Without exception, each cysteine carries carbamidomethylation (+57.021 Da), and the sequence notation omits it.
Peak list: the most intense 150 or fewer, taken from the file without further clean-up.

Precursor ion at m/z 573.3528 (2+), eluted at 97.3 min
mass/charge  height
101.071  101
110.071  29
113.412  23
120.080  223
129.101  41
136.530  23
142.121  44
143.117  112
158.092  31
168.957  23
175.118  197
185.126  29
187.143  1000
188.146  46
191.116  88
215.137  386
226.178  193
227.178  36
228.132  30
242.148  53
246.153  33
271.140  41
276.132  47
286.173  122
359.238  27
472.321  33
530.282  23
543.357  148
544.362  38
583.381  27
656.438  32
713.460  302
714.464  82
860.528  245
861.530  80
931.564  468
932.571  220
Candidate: TLAFGLALLAR
Estimated probability: 99%
Modifications: none
Molecular formula: C54H92N14O13
Monoisotopic mass: 1144.6968 Da
Bonds covered: 9 of 10
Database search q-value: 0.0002
Observed mass: 1144.691 Da
Order not fixed by the main ion series: T1-L2
Assignments: y1 +R (175.118), y2 +A (246.153), y3 +L (359.238), y4 +L (472.321), y5 +A (543.357), y6 +L (656.438), y7 +G (713.460), y8 +F (860.528), y9 +A (931.564), b2 +TL (215.137), b3 +A (286.173), y1-NH3 (158.092), a2 (187.143), internal LA (185.126), internal GLA (242.148), internal AFG (276.132), imm. F (120.080), a2+i (188.146), y5+i (544.362), y7+i (714.464), y8+i (861.530), y9+i (932.571)

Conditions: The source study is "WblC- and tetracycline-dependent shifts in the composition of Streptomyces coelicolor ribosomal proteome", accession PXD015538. The sample originates from Streptomyces coelicolor A3(2). The proteins had been digested by trypsin. Run on Q Exactive, fragmented with HCD.